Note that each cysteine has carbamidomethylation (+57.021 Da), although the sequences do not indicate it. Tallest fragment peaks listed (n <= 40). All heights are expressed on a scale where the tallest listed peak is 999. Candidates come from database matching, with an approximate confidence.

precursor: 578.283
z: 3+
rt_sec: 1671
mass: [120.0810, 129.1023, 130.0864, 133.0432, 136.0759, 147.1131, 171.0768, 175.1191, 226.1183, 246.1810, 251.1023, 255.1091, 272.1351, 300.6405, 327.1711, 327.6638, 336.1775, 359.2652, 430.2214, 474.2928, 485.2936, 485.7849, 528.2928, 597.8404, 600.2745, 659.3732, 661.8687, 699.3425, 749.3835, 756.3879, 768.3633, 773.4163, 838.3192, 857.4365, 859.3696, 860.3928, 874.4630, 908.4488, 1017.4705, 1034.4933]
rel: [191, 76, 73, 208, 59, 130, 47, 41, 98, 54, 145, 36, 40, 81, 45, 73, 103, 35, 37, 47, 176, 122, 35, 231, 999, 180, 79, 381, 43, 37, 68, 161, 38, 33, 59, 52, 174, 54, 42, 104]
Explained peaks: 147.11 y1 +K, 246.18 y2 +V, 359.27 y3 +L, 474.29 y4 +D, 659.37 y6 +GQ, 773.42 y7 +N, 874.46 y8 +T, 1034.49 y9 +C, 272.14 b2 +DR, 600.27 b5 +VND, 300.64 b5^2+, 699.34 b6 +V, 859.37 b7 +C, 129.10 y1-H2O, 130.09 y1-NH3, 756.39 y7-NH3, 857.44 y8-NH3, 1017.47 y9-NH3, 255.11 b2-NH3, 133.04 immonium C(cam)
Leading candidate: DRVNDVCTNGQDLVK (prob. 99%)
Theoretical neutral mass: 1731.8210 Da
Protein: Spectrin alpha chain, non-erythrocytic 1 (SPTAN1, A0A3Q1N827)
Position in protein: 1929-1943
Neutral mass: 1731.827 Da
Order not fixed by the main ion series: D1-R2, V3-D5, G10-Q11

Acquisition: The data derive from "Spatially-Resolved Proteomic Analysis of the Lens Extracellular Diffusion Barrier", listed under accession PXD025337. The specimen is from Bos taurus. Sample conditions: material: lens cortex (laser capture microdissected). The proteins had been digested by trypsin. Mass spectrometer: Q Exactive Plus. Fragmentation method: HCD.